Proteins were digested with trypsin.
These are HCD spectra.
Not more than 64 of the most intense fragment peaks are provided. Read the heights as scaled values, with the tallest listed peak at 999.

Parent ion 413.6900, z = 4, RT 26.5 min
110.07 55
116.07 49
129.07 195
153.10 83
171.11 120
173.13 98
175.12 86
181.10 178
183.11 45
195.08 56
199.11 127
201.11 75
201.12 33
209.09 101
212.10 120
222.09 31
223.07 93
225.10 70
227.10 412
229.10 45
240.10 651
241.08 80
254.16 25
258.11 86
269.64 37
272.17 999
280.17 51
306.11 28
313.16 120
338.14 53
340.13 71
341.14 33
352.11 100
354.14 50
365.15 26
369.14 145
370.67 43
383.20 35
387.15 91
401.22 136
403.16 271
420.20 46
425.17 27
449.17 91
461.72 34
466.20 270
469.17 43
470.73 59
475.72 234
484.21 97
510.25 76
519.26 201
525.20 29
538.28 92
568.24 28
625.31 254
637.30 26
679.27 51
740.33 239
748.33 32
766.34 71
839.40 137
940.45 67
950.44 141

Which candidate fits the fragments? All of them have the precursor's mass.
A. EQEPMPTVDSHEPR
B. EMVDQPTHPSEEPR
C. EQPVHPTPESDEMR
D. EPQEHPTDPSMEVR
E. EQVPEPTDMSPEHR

A, i.e. EQEPMPTVDSHEPR.

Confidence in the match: very high, 99%
Peak identities: 272.17: y2; 240.10: b2-H2O; 227.10: int(EP); 466.20: b4-H2O; 625.31: y5; 740.33: y6; 519.26: y9^2; 181.10: int(PT-H2O); 369.14: b3-H2O; 839.40: y7; 401.22: y3; 199.11: int(PT); 313.16: y5^2; 171.11: int(PT-CO); 209.09: int(EP-H2O); 173.13: int(TV-CO); 484.21: b4; 538.28: y4; 387.15: b3; 258.11: b2; 175.12: y1; 241.08: b2-NH3; 510.25: y9-H2O^2; 201.11: int(PM-CO); 225.10: int(SH); 940.45: y8; 470.73: y8^2; 110.07: immonium H; 354.14: int(SHE); 420.20: y7^2; 229.10: int(PM); 183.11: int(TV-H2O); 469.17: int(DSHE); 370.67: y6^2; 269.64: y4^2; 383.20: y3-H2O; 461.72: y8-H2O^2; 201.12: int(TV); 637.30: int(PTVDSH); 254.16: y2-H2O